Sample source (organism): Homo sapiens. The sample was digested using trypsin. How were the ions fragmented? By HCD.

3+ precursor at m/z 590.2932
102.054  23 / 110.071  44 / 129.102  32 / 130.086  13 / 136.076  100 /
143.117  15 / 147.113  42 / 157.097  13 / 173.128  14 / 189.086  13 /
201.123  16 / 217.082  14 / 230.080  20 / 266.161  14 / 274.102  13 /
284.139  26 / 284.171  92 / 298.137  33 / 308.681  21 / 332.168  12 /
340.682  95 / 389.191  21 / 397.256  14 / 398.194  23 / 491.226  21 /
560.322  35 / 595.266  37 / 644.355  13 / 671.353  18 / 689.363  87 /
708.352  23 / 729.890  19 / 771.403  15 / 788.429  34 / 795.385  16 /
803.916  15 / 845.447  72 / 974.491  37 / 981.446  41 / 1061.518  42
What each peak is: y1 +K = 147.113, y2 +H = 284.171, y3 +I = 397.256, y4 +Y = 560.322, y5 +E = 689.363, y6 +V = 788.429, y7 +G = 845.447, y8 +E = 974.491, y9 +S = 1061.518, y12^2+ +RQI = 729.890, b4 = 595.266, b4^2+ = 298.137, b5 +I = 708.352, b6 +S = 795.385, b6^2+ = 398.194, b8 +EG = 981.446, b8^2+ = 491.226, y1-18 = 129.102, y1-17 = 130.086, y2-18 = 266.161, y5-18 = 671.353, y6-17 = 771.403, b5-64 = 644.355, b6-18^2+ = 389.191, GV internal = 157.097, IS-28 internal = 173.128, SE-28 internal = 189.086, IS internal = 201.123, SE internal = 217.082, SEG internal = 274.102, E immonium = 102.054, H immonium = 110.071, Y immonium = 136.076
Possible identities:
- YM[Oxidation]RQISEGVEYIHK: 0.99
Monoisotopic mass: 1767.8614 Da
Error: -2.1 ppm
Matched intensity: 84%
Source protein: Myosin light chain kinase, smooth muscle (MYLK, Q15746)
Protein positions: 1565-1578
Taxon: Homo sapiens